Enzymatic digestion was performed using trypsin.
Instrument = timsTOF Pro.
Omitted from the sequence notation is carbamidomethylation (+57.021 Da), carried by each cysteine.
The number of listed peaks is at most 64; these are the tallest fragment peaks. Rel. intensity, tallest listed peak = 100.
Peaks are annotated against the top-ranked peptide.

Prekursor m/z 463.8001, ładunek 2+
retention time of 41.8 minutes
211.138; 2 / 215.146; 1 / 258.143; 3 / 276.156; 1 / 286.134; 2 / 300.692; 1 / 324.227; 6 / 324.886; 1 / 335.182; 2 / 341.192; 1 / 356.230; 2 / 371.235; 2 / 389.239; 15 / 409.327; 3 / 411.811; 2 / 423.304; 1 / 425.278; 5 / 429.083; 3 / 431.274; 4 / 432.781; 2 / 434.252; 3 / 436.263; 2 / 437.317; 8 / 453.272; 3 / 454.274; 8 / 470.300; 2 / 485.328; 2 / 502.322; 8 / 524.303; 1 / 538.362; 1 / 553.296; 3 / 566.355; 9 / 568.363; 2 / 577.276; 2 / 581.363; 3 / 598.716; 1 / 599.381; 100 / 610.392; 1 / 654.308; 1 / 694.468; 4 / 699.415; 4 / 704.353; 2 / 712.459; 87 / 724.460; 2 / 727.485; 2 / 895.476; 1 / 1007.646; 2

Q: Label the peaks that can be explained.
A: y2 276.156 | y3 389.239 | y4 502.322 | y5 599.381 | y6 712.459 | b4 425.278 | b5 538.362 | y2-H2O 258.143 | y3-H2O 371.235 | y5-H2O 581.363 | IIP internal 324.227 | PLLE internal 453.272

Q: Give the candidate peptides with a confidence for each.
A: TIIPLLEK [99%]

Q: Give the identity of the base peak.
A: The identity of the m/z 599.381 peak is y5: the last 5 residues (PLLEK), charge 1+.

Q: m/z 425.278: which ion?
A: The m/z 425.278 peak is b4, meaning the first 4 residues (TIIP), charge 1+.

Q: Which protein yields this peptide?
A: Aspartate kinase (SAMN05444388_101444, A0A1M5GK88), residues 258 to 265 (not unique: other genes encoding it, 1).

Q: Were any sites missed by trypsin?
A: Missed sites: 0.